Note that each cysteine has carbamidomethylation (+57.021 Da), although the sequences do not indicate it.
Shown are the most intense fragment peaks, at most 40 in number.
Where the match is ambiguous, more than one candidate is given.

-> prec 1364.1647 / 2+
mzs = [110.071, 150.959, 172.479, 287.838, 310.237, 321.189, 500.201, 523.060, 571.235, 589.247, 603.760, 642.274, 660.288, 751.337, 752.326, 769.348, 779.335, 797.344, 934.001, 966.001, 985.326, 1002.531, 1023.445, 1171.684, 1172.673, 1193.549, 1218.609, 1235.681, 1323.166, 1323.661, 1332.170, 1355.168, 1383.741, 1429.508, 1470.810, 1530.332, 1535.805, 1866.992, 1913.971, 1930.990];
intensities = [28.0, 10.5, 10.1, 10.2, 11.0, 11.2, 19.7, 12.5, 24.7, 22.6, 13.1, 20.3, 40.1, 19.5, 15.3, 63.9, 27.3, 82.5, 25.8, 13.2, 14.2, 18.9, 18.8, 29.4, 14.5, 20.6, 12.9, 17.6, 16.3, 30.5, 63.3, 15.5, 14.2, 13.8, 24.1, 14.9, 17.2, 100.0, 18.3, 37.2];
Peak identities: {"y10": 1235.681, "y17": 1930.990, "y17++": 966.001, "b6": 589.247, "b7 +A": 660.288, "b8 +H": 797.344, "b10 +PE": 1023.445, "b12 +GI": 1193.549, "y10-CH4SO": 1171.684, "y17-CH4SO": 1866.992, "y17-NH3": 1913.971, "y17-CH4SO++": 934.001, "b5-H2O": 500.201, "b6-H2O": 571.235, "b7-H2O": 642.274, "b8-H2O": 779.335, "a8": 769.348, "prec-CH4SO++": 1332.170, "prec-H2O++": 1355.168, "imm H": 110.071}
Putative peptide: EATTDAAHPEGISPDVELM(+15.99)RPYIAK
P(correct): 90%
Mods: oxidation on M19
Chemical formula: C118H187N31O41S
Precursor error: -2.7 ppm
Bond coverage: 6 of 24

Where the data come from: Species sampled: Prevotella intermedia ATCC 25611 = DSM 20706. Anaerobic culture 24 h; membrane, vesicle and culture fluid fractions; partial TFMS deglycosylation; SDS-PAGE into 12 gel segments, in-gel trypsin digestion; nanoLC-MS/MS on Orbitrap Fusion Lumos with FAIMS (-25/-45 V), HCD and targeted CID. Sample details: strain: ATCC 25611; medium: brain-heart infusion and tryptic soy broth with hemin, vitamin K and cysteine; time: 24 h growth. The digest was prepared with trypsin. Recorded on Orbitrap Fusion Lumos.